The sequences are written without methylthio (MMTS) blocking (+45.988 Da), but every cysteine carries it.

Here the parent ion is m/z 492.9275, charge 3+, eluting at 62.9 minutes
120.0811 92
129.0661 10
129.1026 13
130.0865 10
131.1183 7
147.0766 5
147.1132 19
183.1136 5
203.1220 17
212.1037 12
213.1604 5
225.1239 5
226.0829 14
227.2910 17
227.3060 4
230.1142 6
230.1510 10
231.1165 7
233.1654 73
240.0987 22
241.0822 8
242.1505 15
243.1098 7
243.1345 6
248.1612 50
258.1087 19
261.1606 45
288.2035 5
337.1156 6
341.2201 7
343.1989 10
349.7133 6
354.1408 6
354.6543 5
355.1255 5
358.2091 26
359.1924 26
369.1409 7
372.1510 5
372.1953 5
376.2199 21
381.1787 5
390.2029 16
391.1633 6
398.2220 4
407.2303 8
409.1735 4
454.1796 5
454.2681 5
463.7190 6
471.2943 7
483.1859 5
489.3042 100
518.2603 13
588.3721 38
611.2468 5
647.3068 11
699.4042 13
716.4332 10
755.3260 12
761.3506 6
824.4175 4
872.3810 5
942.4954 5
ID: FLEQQ(+0.98)NQVLQTK
Estimated confidence: more likely than not
Competing matches: FLEQQN(+0.98)QVLQTK [less likely]
These differ only in where the modification sits.
Measured neutral mass: 1475.761 Da
Peak labels (top candidate):
147.1132,y1 +K
248.1612,y2 +T
376.2199,y3 +Q
489.3042,y4 +L
588.3721,y5 +V
716.4332,y6 +Q
261.1606,b2 +FL
390.2029,b3 +E
518.2603,b4 +Q
647.3068,b5 +Q(+0.98)
761.3506,b6 +N
129.1026,y1-H2O
130.0865,y1-NH3
230.1510,y2-H2O
358.2091,y3-H2O
359.1924,y3-NH3
471.2943,y4-H2O
699.4042,y6-NH3
349.7133,y6-H2O++
407.2303,y7-NH3++
942.4954,y8-NH3
372.1953,b3-H2O
872.3810,b7-NH3
233.1654,a2
212.1037,QT-H2O internal
213.1604,VL internal
225.1239,LE-H2O internal
230.1142,QT internal
240.0987,EQ-H2O internal
242.1505,LQ internal
243.1098,NQ internal
243.1345,LE internal
258.1087,EQ internal
341.2201,QVL internal
343.1989,LQT internal
372.1510,QQ(+0.98)N internal
120.0811,F immonium

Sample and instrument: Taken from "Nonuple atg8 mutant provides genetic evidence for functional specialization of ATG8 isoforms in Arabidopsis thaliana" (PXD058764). Derived from Arabidopsis thaliana. Conditions of this sample: strain: Col-0; material: seedlings, 7-day-old; extract: streptavidin pull-down of biotinylated proteins, on-bead trypsin digest. Proteins were digested with trypsin. Measured on Orbitrap Exploris 480 (HCD).